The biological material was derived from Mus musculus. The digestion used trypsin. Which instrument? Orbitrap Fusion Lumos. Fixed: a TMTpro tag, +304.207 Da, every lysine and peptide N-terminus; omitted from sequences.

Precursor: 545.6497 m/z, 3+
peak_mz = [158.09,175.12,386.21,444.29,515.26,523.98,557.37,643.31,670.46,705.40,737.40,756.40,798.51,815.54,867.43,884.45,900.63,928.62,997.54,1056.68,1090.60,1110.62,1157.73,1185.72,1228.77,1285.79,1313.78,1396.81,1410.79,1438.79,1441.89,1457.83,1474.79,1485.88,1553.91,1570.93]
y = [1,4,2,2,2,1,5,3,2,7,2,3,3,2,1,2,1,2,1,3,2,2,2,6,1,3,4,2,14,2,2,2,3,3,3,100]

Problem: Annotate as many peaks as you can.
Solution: 175.12 [y1+ +R], 815.54 [b4+], 928.62 [b5+ +L], 1056.68 [b6+ +Q], 1185.72 [b7+ +E], 1313.78 [b8+ +Q], 158.09 [y1-NH3+], 386.21 [y3-CH4SO+], 515.26 [y4-CH4SO+], 643.31 [y5-CH4SO+], 756.40 [y6-CH4SO+], 884.45 [y7-CH4SO+], 997.54 [y8-CH4SO+], 1110.62 [y9-CH4SO+], 557.37 [b2-NH3+], 670.46 [b3-NH3+], 798.51 [b4-NH3+], 900.63 [a5+], 1157.73 [a7+], 1285.79 [a8+]

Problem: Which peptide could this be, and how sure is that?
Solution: {"RLLQLQEQM[Oxidation]R": "99%"}

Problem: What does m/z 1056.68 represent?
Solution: The annotation at m/z 1056.68 is b6+, which stands for the first 6 residues (RLLQLQ), charge 1+.